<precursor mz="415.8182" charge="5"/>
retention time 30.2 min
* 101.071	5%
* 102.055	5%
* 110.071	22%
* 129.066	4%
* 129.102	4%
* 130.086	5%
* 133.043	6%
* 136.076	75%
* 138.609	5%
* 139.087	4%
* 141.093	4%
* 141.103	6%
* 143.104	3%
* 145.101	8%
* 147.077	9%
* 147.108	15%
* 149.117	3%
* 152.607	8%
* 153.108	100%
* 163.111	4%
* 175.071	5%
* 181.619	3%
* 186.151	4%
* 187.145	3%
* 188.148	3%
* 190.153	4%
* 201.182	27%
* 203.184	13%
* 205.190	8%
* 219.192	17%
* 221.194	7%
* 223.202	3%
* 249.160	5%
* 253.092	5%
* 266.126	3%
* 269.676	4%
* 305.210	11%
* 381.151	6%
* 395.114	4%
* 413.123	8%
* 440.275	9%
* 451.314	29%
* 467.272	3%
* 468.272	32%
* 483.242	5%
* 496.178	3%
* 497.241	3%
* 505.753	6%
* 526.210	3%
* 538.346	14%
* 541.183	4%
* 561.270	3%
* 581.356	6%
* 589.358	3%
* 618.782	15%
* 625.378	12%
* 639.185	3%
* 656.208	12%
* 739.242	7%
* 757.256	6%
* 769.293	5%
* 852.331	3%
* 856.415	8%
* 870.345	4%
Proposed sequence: (itraq8)-YIC(cam)DHQDTLSSK(itraq8) 0.99
Matched intensity: 43%
Backbone bonds with an ion: 9 of 11
Order taken from the database: C3-D4, T8-L9
Explained peaks: 101.071 imm. Q, 110.071 imm. H, 133.043 imm. C(cam), 136.076 imm. Y, 269.676 y2++, 305.210 intact tag, 381.151 int(DHQ), 413.123 int(C(cam)DH), 440.275 a1+, 451.314 y1+, 468.272 b1+, 496.178 int(DHQD), 497.241 b5++, 538.346 y2+, 561.270 b6++, 581.356 b2+, 618.782 b7++, 625.378 y3+, 856.415 b4+

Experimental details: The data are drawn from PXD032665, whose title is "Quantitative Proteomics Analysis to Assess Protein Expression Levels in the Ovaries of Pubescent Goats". The sample analysed here came from Capra hircus. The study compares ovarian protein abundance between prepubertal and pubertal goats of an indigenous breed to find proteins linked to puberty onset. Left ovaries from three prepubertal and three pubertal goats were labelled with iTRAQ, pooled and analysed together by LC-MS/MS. Experimental condition: strain: Anhui white goat; material: ovary; itraq mix: prepubertal and pubertal ovaries. Protease for the digest: trypsin. Recorded on Q Exactive HF.